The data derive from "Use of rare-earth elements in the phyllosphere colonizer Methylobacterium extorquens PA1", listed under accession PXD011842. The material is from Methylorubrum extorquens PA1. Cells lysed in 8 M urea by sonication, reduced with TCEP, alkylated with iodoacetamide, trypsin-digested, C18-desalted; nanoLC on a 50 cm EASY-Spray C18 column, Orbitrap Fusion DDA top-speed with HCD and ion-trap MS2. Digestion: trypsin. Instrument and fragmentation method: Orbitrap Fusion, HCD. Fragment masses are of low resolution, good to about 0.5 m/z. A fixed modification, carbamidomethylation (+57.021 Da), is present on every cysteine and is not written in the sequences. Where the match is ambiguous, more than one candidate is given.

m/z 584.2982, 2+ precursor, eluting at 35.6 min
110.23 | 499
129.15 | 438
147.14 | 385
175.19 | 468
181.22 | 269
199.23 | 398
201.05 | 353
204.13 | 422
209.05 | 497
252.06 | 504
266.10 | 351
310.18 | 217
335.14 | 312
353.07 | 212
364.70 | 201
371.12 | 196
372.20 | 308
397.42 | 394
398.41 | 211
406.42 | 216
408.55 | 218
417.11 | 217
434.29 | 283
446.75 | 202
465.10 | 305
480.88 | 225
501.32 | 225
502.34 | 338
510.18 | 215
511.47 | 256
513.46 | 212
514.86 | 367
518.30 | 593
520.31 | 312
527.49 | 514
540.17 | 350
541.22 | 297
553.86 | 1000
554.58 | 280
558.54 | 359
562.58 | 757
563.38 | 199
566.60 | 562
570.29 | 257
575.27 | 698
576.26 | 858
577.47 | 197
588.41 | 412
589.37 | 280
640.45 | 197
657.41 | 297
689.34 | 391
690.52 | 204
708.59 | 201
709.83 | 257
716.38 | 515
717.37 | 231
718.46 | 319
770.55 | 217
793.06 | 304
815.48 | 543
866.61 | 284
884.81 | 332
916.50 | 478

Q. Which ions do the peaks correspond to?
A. 147.14 [y1], 397.42 [y3], 716.38 [y6], 815.48 [y7], 916.50 [y8], 527.49 [y9(2+)], 252.06 [b2], 353.07 [b3], 511.47 [b9(2+)], 129.15 [y1-H2O], 335.14 [b3-H2O], 434.29 [b4-H2O], 575.27 [parent-H2O(2+)], 110.23 [immonium H], 717.37 [y6 13C]

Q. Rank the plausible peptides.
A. {"[Carbamyl]-AHTVGFDLHK": "85%", "something unlisted": "15%"}

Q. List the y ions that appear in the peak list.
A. y1, y3, y6, y7, y8 and y9.

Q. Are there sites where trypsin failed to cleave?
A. No site was missed.

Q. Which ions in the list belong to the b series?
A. b2, b3 and b9.